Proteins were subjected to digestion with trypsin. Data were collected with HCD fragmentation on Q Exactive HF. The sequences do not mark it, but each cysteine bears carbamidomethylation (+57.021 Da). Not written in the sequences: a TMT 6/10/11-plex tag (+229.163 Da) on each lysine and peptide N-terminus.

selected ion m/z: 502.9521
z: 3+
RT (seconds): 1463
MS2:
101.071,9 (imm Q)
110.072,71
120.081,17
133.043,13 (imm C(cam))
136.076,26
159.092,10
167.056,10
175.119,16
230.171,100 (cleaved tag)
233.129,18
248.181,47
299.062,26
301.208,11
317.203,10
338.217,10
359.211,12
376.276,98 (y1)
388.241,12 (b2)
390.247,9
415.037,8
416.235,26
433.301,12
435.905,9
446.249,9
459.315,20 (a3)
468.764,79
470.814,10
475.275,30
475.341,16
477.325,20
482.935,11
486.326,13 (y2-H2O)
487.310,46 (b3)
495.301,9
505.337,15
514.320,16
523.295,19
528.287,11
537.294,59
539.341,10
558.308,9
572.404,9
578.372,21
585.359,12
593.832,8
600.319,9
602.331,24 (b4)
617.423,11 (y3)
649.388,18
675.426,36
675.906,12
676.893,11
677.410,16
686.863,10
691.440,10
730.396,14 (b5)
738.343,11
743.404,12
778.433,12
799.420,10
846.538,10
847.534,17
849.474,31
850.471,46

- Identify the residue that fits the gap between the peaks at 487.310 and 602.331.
  The spacing of 115.021 matches aspartate (D), whose residue mass is 115.027.

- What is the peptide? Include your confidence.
  - TGVDQCIQK | 0.99